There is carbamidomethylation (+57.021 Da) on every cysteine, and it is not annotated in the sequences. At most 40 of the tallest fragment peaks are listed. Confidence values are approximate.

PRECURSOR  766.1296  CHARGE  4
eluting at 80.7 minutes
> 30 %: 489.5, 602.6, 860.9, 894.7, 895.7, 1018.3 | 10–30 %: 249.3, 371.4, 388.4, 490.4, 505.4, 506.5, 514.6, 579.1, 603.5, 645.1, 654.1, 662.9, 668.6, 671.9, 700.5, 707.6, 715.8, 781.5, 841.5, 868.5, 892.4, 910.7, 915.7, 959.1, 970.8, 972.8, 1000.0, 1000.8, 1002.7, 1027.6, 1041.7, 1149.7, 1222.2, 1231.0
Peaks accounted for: 388.4 = y3 +QLK, 489.5 = y4 +T, 602.6 = y5 +I, 894.7 = y7 +EY, 1041.7 = y8 +F, 860.9 = y15^2, 1018.3 = y18^2 +ESV, 700.5 = b6, 1027.6 = b9 +NNV, 514.6 = b9^2, 579.1 = b10^2 +E, 671.9 = b12^2 +SV, 715.8 = b13^2 +S, 1231.0 = b22^2, 371.4 = y3-NH3, 490.4 = y4 iso1, 603.5 = y5 iso1, 895.7 = y7 iso1
Top candidate: SVEDLRNNVESVSQTSSSTFEYITQLK, 90%
PTMs: none
Monoisotopic mass: 3060.4888 Da
Mass error: +0.2 ppm
Backbone bonds with an ion: 10 of 26
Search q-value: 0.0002
Observed mass: 3060.489 Da
Order not shown by the fragments: S1-R6, N7-V9, S11-V12, Q14-T19, E21-Y22, Q25-K27

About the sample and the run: This one is from Ovis aries. Sample details: strain: Ile-de-France; material: granulosa cells from preovulatory follicles; fraction: gel band 1. Protease for the digest: trypsin. MS used: LTQ Orbitrap Velos. Fragments were measured at unit resolution, so match them within 0.5 m/z.